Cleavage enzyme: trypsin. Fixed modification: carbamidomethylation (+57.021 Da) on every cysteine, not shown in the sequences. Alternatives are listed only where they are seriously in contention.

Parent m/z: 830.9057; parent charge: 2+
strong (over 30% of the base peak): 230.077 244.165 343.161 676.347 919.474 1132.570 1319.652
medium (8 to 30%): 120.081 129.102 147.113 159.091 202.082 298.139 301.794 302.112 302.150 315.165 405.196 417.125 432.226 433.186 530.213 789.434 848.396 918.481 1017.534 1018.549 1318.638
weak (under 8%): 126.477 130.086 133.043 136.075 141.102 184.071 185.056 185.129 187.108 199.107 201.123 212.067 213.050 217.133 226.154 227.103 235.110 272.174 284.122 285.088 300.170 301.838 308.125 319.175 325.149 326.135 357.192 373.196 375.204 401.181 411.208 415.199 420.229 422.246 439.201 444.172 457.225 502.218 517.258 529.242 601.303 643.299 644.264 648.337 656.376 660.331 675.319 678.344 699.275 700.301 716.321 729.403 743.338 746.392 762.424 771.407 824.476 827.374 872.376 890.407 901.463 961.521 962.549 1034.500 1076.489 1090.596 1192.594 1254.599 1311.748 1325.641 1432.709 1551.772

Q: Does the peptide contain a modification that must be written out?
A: None to report.

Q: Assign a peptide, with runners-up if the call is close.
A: NDIWDVELPFGMPK
Posterior probability: 99%

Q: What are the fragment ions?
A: 147.113 y1, 244.165 y2, 375.204 y3, 432.226 y4, 676.347 y6, 789.434 y7, 918.481 y8, 1017.534 y9, 1132.570 y10, 1318.638 y11, 230.077 b2, 343.161 b3, 529.242 b4, 644.264 b5, 743.338 b6, 872.376 b7, 129.102 y1-H2O, 130.086 y1-NH3, 226.154 y2-H2O, 357.192 y3-H2O, 415.199 y4-NH3, 212.067 b2-H2O, 213.050 b2-NH3, 325.149 b3-H2O, 326.135 b3-NH3, 202.082 a2, 315.165 a3, 272.174 IW-CO internal, 300.170 IW internal, 302.112 WD internal, 302.150 PFG internal, 401.181 WDV internal, 457.225 DVEL internal, 120.081 imm. F, 159.091 imm. W

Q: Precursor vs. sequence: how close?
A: The calculated m/z equals 830.9056; accordingly, the error equals +0.1 ppm.

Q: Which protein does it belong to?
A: Apopolysialoglycoprotein (SMACR_05449, A0A8S8ZNN6), residues 53 to 66.

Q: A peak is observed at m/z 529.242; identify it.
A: Identity of m/z 529.242: b4 - the first 4 residues (NDIW), charge 1+.

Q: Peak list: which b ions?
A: b2, b3, b4, b5, b6 and b7.